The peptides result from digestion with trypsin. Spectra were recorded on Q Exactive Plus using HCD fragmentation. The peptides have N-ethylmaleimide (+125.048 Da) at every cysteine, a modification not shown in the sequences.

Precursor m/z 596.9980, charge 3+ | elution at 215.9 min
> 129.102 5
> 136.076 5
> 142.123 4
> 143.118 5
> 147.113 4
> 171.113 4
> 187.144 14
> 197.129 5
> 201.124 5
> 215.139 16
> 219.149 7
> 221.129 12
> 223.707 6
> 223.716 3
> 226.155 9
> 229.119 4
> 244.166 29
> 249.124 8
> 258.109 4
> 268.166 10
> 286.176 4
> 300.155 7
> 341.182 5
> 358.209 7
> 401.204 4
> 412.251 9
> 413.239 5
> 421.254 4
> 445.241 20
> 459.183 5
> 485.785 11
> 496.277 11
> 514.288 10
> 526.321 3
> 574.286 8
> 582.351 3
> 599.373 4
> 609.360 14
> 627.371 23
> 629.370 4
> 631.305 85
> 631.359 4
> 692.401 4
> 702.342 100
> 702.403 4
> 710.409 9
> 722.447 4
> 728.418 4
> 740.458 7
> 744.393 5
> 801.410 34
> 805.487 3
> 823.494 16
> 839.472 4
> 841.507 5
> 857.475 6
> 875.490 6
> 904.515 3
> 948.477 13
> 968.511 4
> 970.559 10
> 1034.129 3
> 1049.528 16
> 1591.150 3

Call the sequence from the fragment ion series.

Neutral precursor mass: 1787.972 Da, from m/z 596.9980 at charge 3+.

The y ladder begins at 19.018 (water plus a proton) and is read from the C-terminus:
y1 147.113: +128.095 = K
y2 244.166: +97.053 = P
y3 358.209: +114.043 = N
y4 445.241: +87.032 = S
y5 574.286: +129.045 = E
y6 631.305: +57.019 = G
y7 702.342: +71.037 = A
y8 801.410: +99.068 = V
y9 948.477: +147.067 = F
y10 1049.528: +101.051 = T
From the last y ion up to MH+: 739.45 = a gap (residues unknown)

b ions, from the N-terminus, starting at a proton (1.007):
b2 215.139: +214.132 = a gap, perhaps L/I + T
b3 286.176: +71.037 = A
b5 514.288: +228.112 = a gap, perhaps D + L/I, or E + V, or M + P
b6 627.371: +113.083 = L/I
b7 740.458: +113.087 = L/I
b8 841.507: +101.049 = T

These steps get as far as [214.132 Da]A[228.112 Da]LLTFVAGESNPK, leaving the gaps open. Mass does not tell L from I, so L stands for either.

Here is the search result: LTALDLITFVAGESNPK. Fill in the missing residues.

214.132 = LT (calculated 214.132)
228.112 = LD (calculated 228.111)
Its calculated mass is 1787.967 Da, and the precursor gives 1787.972.

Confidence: 99%
Fragment matches: 129.10 [y1-H2O] | 143.12 [internal VA-CO] | 147.11 [y1] | 171.11 [internal VA] | 187.14 [a2] | 197.13 [b2-H2O] | 201.12 [internal LD-CO] | 215.14 [b2] | 221.13 [internal TF-CO] | 226.16 [y2-H2O] | 229.12 [internal LD] | 244.17 [y2] | 249.12 [internal TF] | 258.11 [internal AGE] | 268.17 [b3-H2O] | 286.18 [b3] | 300.16 [internal ALD] | 341.18 [y3-NH3] | 358.21 [y3] | 401.20 [internal TALD] | 413.24 [internal ALDL] | 445.24 [y4] | 496.28 [b5-H2O] | 514.29 [b5] | 574.29 [y5] | 599.37 [a6] | 609.36 [b6-H2O] | 627.37 [b6] | 631.31 [y6] | 702.34 [y7] | 722.45 [b7-H2O] | 740.46 [b7] | 801.41 [y8] | 823.49 [b8-H2O] | 841.51 [b8] | 948.48 [y9] | 970.56 [b9-H2O] | 1049.53 [y10]